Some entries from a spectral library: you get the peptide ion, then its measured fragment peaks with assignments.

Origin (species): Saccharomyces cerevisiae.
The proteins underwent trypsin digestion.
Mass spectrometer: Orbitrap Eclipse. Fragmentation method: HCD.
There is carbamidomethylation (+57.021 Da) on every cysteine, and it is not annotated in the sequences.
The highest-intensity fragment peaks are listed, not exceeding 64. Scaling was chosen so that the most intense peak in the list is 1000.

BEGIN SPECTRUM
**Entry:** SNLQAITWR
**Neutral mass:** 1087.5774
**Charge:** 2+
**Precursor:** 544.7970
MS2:
411.166 1000; 126.091 950
646.369 511 y5; 175.119 490 y1
181.568 479; 202.083 404 b2
774.427 330 y6; 136.076 265
887.511 197 y7; 462.246 181 y3
120.081 153; 383.171 143
575.329 141 y4; 356.198 139
174.160 139; 315.167 137 b3
242.150 135; 393.155 134
429.176 129; 129.102 116
757.403 116 y6-NH3; 110.071 111
381.251 102; 259.075 97
285.156 96; 473.287 94
270.145 87; 143.118 87
201.124 85; 173.129 77
229.155 76; 157.061 76
282.146 73; 298.143 71 b3-NH3
610.317 70 b6-NH3; 498.255 69
216.098 67; 284.011 66
197.129 66; 126.086 66
440.280 64; 271.177 62
452.251 61; 242.187 61
374.102 60; 1012.524 60
284.161 59; 225.124 56
790.442 55; 345.225 55
256.203 55; 246.157 54
371.707 53; 500.302 53
158.093 53 y1-NH3; 189.123 53
171.113 53; 181.558 52
159.076 52; 228.135 51
284.198 51; 169.097 50
663.348 50; 465.258 50
END SPECTRUM
Estimated confidence: 0.99

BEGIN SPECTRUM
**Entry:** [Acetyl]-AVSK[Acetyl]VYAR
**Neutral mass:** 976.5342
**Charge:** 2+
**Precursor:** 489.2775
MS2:
765.427 1000 y6; 126.092 975 imm K(ac)-NH3
120.081 640; 175.119 609 y1
508.289 551 y4; 639.326 438
529.347 373; 181.562 368
136.076 352 imm Y; 409.220 283 y3
693.376 251; 678.394 238 y5
799.358 229; 256.203 220
719.354 211; 465.953 211
703.325 210; 458.310 202
110.071 190; 389.150 187
676.416 179; 258.146 177
131.118 177; 274.123 151
276.066 151; 288.204 144
432.258 140; 476.263 133
806.462 131; 246.157 128 y2
540.261 123; 181.572 123
246.128 121; 240.135 115
177.103 104; 863.354 102
282.146 97 b3-H2O; 560.318 96
419.244 96; 205.098 95
368.961 95; 129.102 95
284.197 94; 213.124 92 b2
257.097 91; 298.141 89
478.974 89; 610.322 89
143.118 89 imm K(ac); 200.140 88
498.268 87; 386.972 86
565.315 84; 306.161 84
187.108 82; 864.493 81 y7
158.093 80 y1-NH3; 339.203 79
201.124 76; 187.145 73
692.375 71; 418.996 70
296.107 69; 191.118 68
END SPECTRUM
Estimated confidence: 0.99

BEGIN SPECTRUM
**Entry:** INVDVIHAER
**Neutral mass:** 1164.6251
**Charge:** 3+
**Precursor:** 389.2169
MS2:
110.071 1000 imm H; 928.468 596
284.010 566; 589.351 524
175.120 505 y1; 726.409 501
512.259 469 y4; 120.081 416
458.310 380; 133.086 379
839.438 352 y7; 625.343 311 y5
285.136 278; 186.124 278
201.124 268; 533.268 260
372.232 248; 126.092 244
372.193 238; 841.437 228
375.199 214 y3; 214.156 200
256.633 198 y4^2; 225.099 192
340.126 176; 313.026 166
371.186 163; 326.187 158
724.411 154 y6; 288.204 146
363.709 146; 185.165 146
524.263 139; 343.191 135
229.119 131; 464.738 123
197.129 123; 249.124 123
257.140 118; 268.109 114
396.168 108; 177.113 106
313.178 105 y5^2; 231.114 103
166.062 101; 345.226 100
322.116 96; 329.147 93 internal-NVD
355.848 92; 214.119 89
183.113 85; 910.456 82
141.103 81; 242.151 80
187.108 78; 256.203 75
354.150 75; 414.179 73
641.272 71; 302.154 70
169.098 68; 215.104 65
181.569 64; 495.232 64 y4-NH3
END SPECTRUM
Estimated confidence: 0.99

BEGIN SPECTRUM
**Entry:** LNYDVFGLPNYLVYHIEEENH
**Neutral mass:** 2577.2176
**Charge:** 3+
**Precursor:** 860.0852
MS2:
838.961 1000; 828.887 873 y13^2
228.135 749 b2; 294.953 730
838.459 683; 1657.770 635 y13 iso1
181.562 580; 1166.519 553
907.393 518 y7; 1070.456 471 y8
1656.766 441 y13; 330.130 395
375.168 348 internal-PNY; 212.104 341
1037.479 333; 156.077 313 y1
1169.522 299 y9; 506.226 291 b4
657.248 274 y5; 488.251 272 internal-LPNY
1279.606 268 b11-NH3; 987.978 261
1084.105 253; 1282.609 240 y10
770.331 239 y6; 211.109 219 b2-NH3
489.200 216 b4-NH3; 419.194 214 internal-DVFG
183.113 199; 914.439 198 y15^2 iso1
278.115 191; 279.098 189
346.177 186; 393.142 183 internal-NYD
187.108 183; 829.960 180
1010.527 179; 1502.705 174
181.573 173; 175.120 172
820.379 172 y13-NH3^2; 391.199 163 b3
304.167 161 internal-VFG; 1446.688 158 y11 iso1
1445.678 157 y11; 922.495 156
270.121 154 y2; 253.093 146 y2-NH3
1294.707 143; 647.861 139
913.938 134 y15^2; 587.319 128 internal-PNYLV
829.456 126; 528.206 125 y4
250.119 123; 215.104 122
200.140 119 a2; 378.166 119 internal-YDV
443.217 119; 201.125 112
1560.733 112; 284.199 109
560.275 107; 605.293 105 b5
END SPECTRUM
Estimated confidence: 0.99

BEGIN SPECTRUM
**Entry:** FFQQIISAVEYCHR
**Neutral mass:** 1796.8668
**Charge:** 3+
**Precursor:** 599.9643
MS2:
812.500 1000; 616.379 346
406.754 322; 715.447 139
1021.453 133 y8; 665.362 126
888.374 117; 169.134 108
764.315 93 y5; 793.421 83
267.150 80 a2; 702.295 78
315.041 73; 635.273 61 y4
159.092 61; 870.364 61
1134.537 56 y9; 197.129 56
397.749 55; 175.119 53 y1
515.331 53; 181.568 53
863.384 52 y6; 860.380 51
987.442 49; 430.694 48
906.505 48; 345.225 46
502.300 44; 645.273 41
688.342 40 y11^2; 403.231 39
353.182 36; 743.865 35 y12-NH3^2
934.421 35 y7; 684.284 34
284.010 34; 511.230 33 y8^2
411.189 31; 743.368 31 y12-H2O^2
414.214 30; 242.150 30
468.210 27; 244.108 27
171.113 26; 300.156 26
977.542 26; 1247.620 25 y10
240.098 24; 820.384 24
257.125 24; 679.836 23 y11-NH3^2
472.209 23 y3; 627.263 23
232.141 23; 295.145 22 b2
911.567 22; 496.993 21
795.475 20; 891.423 19
551.262 19 b4; 471.989 19
429.199 19; 328.115 19
END SPECTRUM
Estimated confidence: 0.99